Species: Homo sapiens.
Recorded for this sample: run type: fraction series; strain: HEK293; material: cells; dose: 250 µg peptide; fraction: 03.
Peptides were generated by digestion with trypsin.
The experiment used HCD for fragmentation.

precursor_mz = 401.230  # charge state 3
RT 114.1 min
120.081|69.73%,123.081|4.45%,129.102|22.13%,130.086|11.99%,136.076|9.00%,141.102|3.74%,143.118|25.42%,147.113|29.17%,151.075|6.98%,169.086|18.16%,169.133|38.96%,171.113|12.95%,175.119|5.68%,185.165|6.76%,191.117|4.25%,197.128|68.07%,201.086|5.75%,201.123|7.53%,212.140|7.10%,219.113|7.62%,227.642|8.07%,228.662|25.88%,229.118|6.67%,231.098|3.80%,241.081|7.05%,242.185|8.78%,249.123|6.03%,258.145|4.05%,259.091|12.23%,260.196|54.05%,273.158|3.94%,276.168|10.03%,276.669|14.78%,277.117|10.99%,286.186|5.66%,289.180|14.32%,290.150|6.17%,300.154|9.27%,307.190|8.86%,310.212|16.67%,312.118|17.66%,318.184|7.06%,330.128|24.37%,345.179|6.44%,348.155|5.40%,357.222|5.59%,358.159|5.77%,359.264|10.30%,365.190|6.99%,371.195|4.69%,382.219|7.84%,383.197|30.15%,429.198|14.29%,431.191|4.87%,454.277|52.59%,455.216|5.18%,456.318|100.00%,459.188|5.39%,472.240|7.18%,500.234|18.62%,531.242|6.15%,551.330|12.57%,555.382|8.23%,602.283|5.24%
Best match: AVEEAFVPVIK [0.99]
PTMs: none
Calculated mass: 1200.6754 Da
Cleavages seen: 9 of 10
Neutral mass: 1200.668 Da
Annotation:
- immonium F, 120.081
- y1-H2O, 129.102
- y1-NH3, 130.086
- a2, 143.118
- y1, 147.113
- b2, 171.113
- y4(2+), 228.662
- y2-H2O, 242.185
- y2, 260.196
- b3, 300.154
- internal-PVI, 310.212
- internal-EEA-H2O, 312.118
- internal-EEA, 330.128
- internal-EAF, 348.155
- internal-VEE, 358.159
- y3, 359.264
- b4, 429.198
- y4, 456.318
- a5, 472.240
- b5, 500.234
- y5, 555.382